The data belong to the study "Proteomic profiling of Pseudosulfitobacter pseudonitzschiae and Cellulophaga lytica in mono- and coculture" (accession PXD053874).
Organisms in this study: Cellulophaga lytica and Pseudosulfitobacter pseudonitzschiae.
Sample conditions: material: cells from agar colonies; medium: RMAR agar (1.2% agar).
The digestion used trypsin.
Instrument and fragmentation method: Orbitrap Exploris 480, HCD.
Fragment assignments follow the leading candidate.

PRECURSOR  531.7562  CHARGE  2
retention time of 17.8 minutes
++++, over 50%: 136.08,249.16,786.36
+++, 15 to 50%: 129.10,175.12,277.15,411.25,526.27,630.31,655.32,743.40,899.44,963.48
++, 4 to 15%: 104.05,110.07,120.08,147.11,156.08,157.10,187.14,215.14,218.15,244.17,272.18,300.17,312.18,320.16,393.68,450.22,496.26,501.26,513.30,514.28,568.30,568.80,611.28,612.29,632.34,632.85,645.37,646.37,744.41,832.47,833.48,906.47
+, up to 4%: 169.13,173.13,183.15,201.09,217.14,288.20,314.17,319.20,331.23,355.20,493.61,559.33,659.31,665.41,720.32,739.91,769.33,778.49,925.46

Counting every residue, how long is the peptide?
8 residues long.

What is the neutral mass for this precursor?
In daltons, 1061.498, from (m/z − 1.00728) × 2.

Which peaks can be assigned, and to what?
[(175.12, "y1 +R"), (312.18, "y2 +H"), (411.25, "y3 +V"), (526.27, "y4 +D"), (655.32, "y5 +E"), (786.36, "y6 +M"), (393.68, "y6^2+"), (899.44, "y7 +L"), (450.22, "y7^2+"), (277.15, "b2 +YL"), (769.33, "y6-NH3"), (249.16, "a2"), (104.05, "imm(M)"), (110.07, "imm(H)"), (136.08, "imm(Y)")]

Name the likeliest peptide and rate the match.
YLMEDVHR - 0.99
Likely interfering peptide: VGYLEQEPK [z=2] - y1 147.11, b2 157.10, y2 244.17, b3 320.16, y4 501.26, y5 630.31, y6 743.40, y8 963.48